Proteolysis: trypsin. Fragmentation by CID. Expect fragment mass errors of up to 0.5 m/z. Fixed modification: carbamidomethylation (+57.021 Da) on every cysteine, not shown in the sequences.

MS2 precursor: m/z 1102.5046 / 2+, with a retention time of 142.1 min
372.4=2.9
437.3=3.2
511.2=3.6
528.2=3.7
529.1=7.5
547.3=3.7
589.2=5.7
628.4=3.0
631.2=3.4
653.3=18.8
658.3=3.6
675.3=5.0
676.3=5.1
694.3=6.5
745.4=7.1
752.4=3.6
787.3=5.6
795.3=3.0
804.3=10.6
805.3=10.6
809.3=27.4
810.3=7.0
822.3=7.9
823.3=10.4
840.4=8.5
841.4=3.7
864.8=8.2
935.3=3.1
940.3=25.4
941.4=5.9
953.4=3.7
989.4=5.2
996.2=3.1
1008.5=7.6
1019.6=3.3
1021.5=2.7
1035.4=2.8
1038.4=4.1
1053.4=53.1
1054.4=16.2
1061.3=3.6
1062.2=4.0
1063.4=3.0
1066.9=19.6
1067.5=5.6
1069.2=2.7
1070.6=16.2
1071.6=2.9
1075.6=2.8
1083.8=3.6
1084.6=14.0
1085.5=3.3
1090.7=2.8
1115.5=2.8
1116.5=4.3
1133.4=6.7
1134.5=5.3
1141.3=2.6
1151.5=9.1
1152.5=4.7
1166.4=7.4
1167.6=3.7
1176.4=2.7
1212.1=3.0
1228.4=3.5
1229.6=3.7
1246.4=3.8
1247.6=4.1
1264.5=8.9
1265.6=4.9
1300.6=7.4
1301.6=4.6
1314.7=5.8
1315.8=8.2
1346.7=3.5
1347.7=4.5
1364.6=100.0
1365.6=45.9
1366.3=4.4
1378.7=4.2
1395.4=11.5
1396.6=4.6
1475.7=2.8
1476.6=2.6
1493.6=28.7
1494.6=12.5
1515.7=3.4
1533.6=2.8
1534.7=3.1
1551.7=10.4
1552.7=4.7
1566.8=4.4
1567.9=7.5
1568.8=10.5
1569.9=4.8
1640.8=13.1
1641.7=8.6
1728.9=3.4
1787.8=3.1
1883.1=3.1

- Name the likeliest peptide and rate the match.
  STGGNFFEPTILMGVTDDM[Oxidation]R - confident, 99%

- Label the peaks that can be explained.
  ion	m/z
y12	1364.6
y9	1053.4
y12 iso1	1365.6
y13	1493.6
y7	809.3
y8	940.3
y5	653.3
y9 iso1	1054.4
y14	1640.8
y13 iso1	1494.6
b15	1551.7
b8-NH3	823.3
b11	1151.5
b12	1264.5
y14 iso1	1641.7
b8	840.4
b8-H2O	822.3
y18++	1008.5
y10	1166.4
y7 iso1	810.3
b11-H2O	1133.4
b7-NH3	694.3
y8 iso1	941.4
b12 iso1	1265.6
b11 iso1	1152.5
b15 iso1	1552.7
y12-NH3	1347.7
b13-NH3	1378.7
b12-NH3	1247.6
b10	1038.4
b8 iso1	841.4
y10 iso1	1167.6
b6-NH3	547.3
y6	752.4
y12-H2O	1346.7
y3	437.3
y15	1787.8
b15-NH3	1534.7
y13-H2O	1475.7
y9-H2O	1035.4
b10-NH3	1021.5

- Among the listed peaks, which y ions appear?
  y3, y5, y6, y7, y8, y9, y10, y12, y13, y14, y15 and y18.

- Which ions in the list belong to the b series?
  b8, b10, b11, b12 and b15.